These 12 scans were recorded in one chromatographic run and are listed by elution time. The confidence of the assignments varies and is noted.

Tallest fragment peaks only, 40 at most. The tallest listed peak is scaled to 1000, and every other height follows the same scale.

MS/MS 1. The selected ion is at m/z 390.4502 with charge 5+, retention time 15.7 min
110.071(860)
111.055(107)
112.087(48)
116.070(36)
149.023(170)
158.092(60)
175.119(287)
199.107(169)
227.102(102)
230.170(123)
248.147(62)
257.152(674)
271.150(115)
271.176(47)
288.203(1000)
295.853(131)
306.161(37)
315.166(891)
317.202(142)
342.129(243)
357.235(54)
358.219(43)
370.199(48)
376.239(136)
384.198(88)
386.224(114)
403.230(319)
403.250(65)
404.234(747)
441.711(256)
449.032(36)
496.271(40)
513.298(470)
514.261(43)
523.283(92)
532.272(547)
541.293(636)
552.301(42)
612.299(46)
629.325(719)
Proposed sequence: none found

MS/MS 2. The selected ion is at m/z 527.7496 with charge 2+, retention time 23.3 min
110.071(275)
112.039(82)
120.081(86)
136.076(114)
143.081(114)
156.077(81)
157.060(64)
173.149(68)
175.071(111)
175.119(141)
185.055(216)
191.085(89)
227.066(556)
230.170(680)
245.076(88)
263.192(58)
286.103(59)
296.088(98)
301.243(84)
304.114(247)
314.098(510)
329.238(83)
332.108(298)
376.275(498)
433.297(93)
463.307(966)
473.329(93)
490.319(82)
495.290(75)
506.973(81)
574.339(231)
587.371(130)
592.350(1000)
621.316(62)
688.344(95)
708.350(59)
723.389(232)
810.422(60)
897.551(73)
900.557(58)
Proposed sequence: [+42.0106]-SDSMESK[+229.1629] (90%)
Explained peaks:
227.066,b2-H2O
230.170,intact tag
245.076,b2
304.114,a3
314.098,b3-H2O
332.108,b3
376.275,y1
463.307,y2
574.339,y3-H2O
592.350,y3
723.389,y4
810.422,y5

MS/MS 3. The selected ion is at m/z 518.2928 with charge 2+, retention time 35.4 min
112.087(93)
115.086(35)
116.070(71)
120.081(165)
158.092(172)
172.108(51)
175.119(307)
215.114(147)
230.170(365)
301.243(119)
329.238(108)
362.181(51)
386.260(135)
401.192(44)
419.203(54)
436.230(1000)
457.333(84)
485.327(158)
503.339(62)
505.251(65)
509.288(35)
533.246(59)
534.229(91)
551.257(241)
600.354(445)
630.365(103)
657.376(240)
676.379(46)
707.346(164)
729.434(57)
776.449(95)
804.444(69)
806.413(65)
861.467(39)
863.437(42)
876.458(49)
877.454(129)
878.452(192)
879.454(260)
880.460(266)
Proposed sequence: unknown

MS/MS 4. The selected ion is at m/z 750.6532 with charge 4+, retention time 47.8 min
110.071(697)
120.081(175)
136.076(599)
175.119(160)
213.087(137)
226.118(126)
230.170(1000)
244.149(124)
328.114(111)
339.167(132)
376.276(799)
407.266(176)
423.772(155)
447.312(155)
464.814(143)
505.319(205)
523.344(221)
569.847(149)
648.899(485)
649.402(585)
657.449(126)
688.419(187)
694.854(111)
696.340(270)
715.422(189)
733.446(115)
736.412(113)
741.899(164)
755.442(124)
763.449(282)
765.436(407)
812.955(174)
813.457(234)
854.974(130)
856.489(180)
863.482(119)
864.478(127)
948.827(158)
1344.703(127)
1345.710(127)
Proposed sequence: [+229.1629]-K[+229.1629]PELPDGDNDDDVVADISNRK[+229.1629] (85%)
Explained peaks:
230.170,intact tag
376.276,y1
407.266,b3^2+
423.772,y5^2+
569.847,b6^2+
733.446,y4

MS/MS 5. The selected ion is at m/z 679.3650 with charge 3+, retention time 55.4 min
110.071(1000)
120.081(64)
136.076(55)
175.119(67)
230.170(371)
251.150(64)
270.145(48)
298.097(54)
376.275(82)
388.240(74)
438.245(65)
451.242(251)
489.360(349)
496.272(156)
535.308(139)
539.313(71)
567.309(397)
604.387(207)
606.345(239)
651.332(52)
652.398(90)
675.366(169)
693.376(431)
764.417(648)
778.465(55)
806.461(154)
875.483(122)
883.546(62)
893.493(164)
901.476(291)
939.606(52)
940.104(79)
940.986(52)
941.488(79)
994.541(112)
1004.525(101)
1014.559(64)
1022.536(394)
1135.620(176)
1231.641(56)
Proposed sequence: no confident match

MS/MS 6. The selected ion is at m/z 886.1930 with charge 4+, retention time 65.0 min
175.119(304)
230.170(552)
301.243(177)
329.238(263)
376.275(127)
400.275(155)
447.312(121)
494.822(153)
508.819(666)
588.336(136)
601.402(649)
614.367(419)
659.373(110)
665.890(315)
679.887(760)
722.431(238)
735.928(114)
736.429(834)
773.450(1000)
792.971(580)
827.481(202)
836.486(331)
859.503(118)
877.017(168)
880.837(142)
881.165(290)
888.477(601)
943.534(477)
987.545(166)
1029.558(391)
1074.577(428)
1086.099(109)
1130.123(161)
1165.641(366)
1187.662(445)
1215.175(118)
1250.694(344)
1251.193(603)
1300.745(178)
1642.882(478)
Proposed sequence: [+229.1629]-THTTC[+57.0215]PDC[+57.0215]PSPIDLSNPSALEAATESLAK[+229.1629] (60%)
Explained peaks:
230.170,intact tag
376.275,y1
447.312,y2
859.503,y6-H2O
Likely also present: [+229.1629]-VAGMAK[+229.1629]PNMIISVNGDLVTIR/3 at m/z 886.51, with y1 175.119, b2 400.275, b4 588.336, y5 601.402, b5 659.373, y7 773.450

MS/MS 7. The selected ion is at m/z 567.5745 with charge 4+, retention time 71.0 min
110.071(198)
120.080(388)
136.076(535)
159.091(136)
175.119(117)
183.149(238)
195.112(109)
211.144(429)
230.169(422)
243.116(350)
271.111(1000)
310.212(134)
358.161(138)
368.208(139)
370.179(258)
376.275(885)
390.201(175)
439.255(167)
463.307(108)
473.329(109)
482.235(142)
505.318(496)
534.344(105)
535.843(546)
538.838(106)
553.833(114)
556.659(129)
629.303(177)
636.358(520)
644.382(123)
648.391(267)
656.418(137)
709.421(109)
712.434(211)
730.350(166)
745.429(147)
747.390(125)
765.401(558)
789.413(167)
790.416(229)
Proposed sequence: [+229.1629]-C[+57.0215]PLLK[+229.1629]PWALTFSYGR (99%)
Explained peaks:
120.080,immonium F
136.076,immonium Y
159.091,immonium W
175.119,y1
230.169,intact tag
390.201,b1
482.235,y4
535.843,b5^2+
629.303,y5
712.434,int(K[+229.1629]PWA)
730.350,y6

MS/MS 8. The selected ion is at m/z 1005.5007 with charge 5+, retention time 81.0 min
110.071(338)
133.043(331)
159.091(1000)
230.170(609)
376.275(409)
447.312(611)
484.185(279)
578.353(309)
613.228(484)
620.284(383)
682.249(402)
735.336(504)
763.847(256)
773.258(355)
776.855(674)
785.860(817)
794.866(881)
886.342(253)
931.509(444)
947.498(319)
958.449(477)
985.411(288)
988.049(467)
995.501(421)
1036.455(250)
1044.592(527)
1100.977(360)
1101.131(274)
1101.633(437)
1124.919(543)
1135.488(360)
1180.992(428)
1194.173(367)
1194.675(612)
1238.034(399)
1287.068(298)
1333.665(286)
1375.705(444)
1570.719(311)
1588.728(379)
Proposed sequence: [+229.1629]-DYWTYHGSFTTPPC[+57.0215]EEC[+57.0215]IVWLLLK[+229.1629]EPM[+15.9949]TVSSDQMAK[+229.1629] (90%)
Explained peaks:
110.071,immonium H
133.043,immonium C(cam)
159.091,immonium W
230.170,intact tag
376.275,y1
447.312,y2
484.185,int(PPC[+57.0215]E)
578.353,y3
613.228,int(PPC[+57.0215]EE)
620.284,b8^2+
735.336,b10-H2O^2+
773.258,int(PPC[+57.0215]EEC[+57.0215])
785.860,b11-H2O^2+
794.866,b11^2+
958.449,b5
995.501,y7
1036.455,b15^2+
1100.977,b16^2+
1180.992,b17^2+
1287.068,b19^2+
1375.705,y11-CH4SO
1570.719,b11-H2O
1588.728,b11

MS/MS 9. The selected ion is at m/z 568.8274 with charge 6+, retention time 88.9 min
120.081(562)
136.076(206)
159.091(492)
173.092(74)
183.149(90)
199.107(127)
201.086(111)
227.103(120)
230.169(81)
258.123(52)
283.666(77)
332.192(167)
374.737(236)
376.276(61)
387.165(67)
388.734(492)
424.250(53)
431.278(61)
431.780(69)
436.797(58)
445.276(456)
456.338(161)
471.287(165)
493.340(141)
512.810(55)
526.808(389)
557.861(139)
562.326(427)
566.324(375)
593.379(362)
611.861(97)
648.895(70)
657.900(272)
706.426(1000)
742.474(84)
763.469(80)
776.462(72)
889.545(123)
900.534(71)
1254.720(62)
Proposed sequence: [+229.1629]-GHAAPILYAVWAEAGFLPEAELLNLRK[+229.1629] (99%)
Explained peaks:
120.081,immonium F
136.076,immonium Y
159.091,immonium W
173.092,int(AE-CO)
199.107,int(PE-CO)
201.086,int(AE)
227.103,int(PE)
230.169,intact tag
258.123,int(WA)
283.666,b4^2+
332.192,b5^2+
376.276,y1
387.165,int(WAE)
388.734,b6^2+
424.250,b2
436.797,y5^2+
445.276,b7^2+
471.287,y10^3+
493.340,y6^2+
526.808,b8^2+
557.861,y7^2+
562.326,b9^2+
566.324,b4
593.379,y8^2+
611.861,b10^2+
648.895,y9-H2O^2+
657.900,y9^2+
706.426,y10^2+
742.474,y4-NH3
776.462,b6
889.545,b7
900.534,y14^2+

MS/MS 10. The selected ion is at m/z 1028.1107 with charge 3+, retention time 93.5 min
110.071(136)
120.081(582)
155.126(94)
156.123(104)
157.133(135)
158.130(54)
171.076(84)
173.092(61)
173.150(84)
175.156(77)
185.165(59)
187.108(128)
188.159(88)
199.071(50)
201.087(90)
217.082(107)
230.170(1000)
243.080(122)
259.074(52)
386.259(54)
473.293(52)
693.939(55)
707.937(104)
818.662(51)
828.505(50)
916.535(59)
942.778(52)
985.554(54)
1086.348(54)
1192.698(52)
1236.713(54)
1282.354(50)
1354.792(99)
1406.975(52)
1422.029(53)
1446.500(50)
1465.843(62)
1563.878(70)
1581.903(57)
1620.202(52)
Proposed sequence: unknown

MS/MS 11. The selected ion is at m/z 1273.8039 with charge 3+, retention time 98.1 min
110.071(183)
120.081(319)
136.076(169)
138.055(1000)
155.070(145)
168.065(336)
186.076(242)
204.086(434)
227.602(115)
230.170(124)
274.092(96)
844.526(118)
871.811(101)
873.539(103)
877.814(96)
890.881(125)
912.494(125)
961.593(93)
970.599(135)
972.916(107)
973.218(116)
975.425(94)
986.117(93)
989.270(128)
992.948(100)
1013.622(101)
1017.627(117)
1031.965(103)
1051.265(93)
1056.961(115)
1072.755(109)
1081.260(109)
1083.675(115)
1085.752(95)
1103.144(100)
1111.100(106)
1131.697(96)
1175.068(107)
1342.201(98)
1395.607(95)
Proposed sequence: no reliable match

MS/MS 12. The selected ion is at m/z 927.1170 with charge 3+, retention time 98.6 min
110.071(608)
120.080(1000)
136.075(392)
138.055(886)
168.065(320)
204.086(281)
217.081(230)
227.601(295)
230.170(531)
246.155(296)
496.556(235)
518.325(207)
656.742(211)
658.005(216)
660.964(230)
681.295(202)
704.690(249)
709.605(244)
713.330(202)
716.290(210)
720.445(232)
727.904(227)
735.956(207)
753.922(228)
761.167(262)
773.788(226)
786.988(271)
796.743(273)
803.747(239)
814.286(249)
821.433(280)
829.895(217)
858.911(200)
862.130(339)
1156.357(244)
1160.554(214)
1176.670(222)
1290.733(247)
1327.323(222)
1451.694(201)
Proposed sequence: no peptide assigned

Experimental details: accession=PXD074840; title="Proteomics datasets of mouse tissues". The sample under study is from Mus musculus. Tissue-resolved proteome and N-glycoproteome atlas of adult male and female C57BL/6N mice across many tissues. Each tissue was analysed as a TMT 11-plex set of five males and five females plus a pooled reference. Tissue lysis in RIPA, acetone precipitation, trypsin digestion, TMT11plex labelling, ZIC-HILIC glycopeptide enrichment; Vanquish Neo nanoLC, Orbitrap Exploris 240, DDA stepped HCD. Proteolytic enzyme: trypsin. Measured on Orbitrap Exploris 240 (HCD).